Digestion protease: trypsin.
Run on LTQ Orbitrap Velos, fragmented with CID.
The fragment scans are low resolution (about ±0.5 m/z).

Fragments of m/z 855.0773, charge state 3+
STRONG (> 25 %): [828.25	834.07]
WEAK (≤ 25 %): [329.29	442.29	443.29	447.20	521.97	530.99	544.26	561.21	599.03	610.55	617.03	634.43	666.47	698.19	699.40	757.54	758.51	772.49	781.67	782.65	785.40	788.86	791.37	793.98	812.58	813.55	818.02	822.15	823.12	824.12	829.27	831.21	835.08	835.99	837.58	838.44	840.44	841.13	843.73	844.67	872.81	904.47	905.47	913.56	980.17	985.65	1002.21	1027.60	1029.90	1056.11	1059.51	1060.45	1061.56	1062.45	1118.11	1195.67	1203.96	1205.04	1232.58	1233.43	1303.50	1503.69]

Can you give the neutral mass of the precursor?
Evaluating 3 × (m/z − 1.00728) gives 2562.210 Da.

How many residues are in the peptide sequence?
Peptide length = 21 residues.

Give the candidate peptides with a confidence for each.
(tmt)-VIPAFM(ox)C(nem)QAGDFTNHNGTGGR (99%)

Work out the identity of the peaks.
329.29 = b1 | 442.29 = b2 | 443.29 = b2+i | 447.20 = y5 | 530.99 = y10^2 | 561.21 = y6 | 610.55 = b4 | 617.03 = y12^2 | 698.19 = y7 | 757.54 = b5 | 758.51 = b5+i | 904.47 = b6 | 905.47 = b6+i | 913.56 = y9 | 1002.21 = b15^2 | 1060.45 = y10 | 1061.56 = y19^2 | 1118.11 = y20^2 | 1303.50 = y13 | 1503.69 = b11

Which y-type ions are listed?
y5, y6, y7, y9, y10, y12, y13, y19 and y20.